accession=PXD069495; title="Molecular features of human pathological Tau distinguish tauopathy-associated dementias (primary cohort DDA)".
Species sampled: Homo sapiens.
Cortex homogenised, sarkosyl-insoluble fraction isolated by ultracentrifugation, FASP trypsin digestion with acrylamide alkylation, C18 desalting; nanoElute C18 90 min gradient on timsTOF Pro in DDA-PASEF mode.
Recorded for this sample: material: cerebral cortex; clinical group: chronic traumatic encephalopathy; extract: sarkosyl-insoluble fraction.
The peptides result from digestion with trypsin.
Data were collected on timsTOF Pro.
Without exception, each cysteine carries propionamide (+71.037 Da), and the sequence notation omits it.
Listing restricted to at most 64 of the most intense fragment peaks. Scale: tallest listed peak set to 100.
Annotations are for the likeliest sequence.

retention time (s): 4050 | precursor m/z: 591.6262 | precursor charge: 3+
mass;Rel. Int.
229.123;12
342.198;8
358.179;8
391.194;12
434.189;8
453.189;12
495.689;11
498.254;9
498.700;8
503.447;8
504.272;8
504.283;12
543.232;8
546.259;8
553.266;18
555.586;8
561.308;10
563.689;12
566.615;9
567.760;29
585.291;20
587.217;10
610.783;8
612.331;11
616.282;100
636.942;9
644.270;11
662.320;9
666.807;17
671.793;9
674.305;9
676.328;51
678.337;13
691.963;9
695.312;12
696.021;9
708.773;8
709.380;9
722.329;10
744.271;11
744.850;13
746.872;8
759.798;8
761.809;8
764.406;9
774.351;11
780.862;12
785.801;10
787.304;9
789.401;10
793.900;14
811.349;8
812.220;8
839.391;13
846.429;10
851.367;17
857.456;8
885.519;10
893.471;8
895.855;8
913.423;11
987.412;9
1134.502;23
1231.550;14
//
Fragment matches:
ion	m/z
y5	722.329
y6	851.367
y8	1134.502
y8^2+	567.760
y9	1231.550
y9^2+	616.282
y10^2+	666.807
y12^2+	780.862
b11^2+	676.328
internal WEH	453.189
Call: VIDLTPPWEHYCTK - 99%
Mods: only the fixed ones | Error: -2.0 ppm | Bond coverage: 7 of 13 | Organism: Homo sapiens | Residues the ladder does not order: V1-I2, D3-L4, P7-W8, H10-Y11, C12-K14